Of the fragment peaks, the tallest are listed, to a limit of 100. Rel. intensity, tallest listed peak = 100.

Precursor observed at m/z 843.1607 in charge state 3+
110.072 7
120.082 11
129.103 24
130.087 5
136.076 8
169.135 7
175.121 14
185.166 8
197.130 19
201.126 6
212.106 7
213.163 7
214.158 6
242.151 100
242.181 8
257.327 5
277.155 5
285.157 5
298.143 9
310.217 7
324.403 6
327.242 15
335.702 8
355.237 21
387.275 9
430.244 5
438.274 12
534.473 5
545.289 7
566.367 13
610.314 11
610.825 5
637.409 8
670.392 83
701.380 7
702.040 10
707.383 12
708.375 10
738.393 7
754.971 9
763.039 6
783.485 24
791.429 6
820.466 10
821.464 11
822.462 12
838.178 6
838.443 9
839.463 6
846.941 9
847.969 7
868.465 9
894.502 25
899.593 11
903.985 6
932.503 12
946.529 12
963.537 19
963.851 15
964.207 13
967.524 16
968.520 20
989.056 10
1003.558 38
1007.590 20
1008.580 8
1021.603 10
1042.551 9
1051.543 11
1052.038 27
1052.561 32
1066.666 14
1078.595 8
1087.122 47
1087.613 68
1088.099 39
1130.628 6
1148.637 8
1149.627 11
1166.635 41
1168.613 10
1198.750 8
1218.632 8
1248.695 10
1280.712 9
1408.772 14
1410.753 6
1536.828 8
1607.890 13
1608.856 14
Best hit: GALIPVLQKAQEIYGYLPADVLR
Match confidence: 0.90
Mass error: +15.5 ppm | Explained intensity: 41% | Cleavages seen: 14 of 22 | Neutral mass: 2526.460 Da | Residues whose order the peaks leave open: G1-L3, P5-V6, K9-A10, E12-I13, P18-D20, V21-L22
Peak labels:
mz,ion
175.121,y1
387.275,y3
670.392,y6
335.702,y6(2+)
783.485,y7
946.529,y8
1003.558,y9
1166.635,y10
1408.772,y12
1536.828,y13
868.465,y15(2+)
932.503,y16(2+)
989.056,y17(2+)
1087.122,y19(2+)
242.151,b3
355.237,b4
1148.637,y10-18
1149.627,y10-17
1078.595,y19-17(2+)
214.158,a3
327.242,a4
310.217,int. IPV
438.274,int. PVLQ
637.409,int. PVLQKA
136.076,Imm-Y

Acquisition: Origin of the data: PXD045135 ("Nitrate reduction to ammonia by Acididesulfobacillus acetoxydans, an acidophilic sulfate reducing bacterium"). This one is from Acididesulfobacillus acetoxydans. Sample conditions: strain: DSM 29876; material: cells; medium: anoxic basal medium with glycerol and yeast extract; time: mid-exponential phase; treatment: nitrate as electron acceptor (20 mM nitrate). Enzyme: trypsin. Peptides were fragmented with HCD and the spectra were recorded on Orbitrap Exploris 480.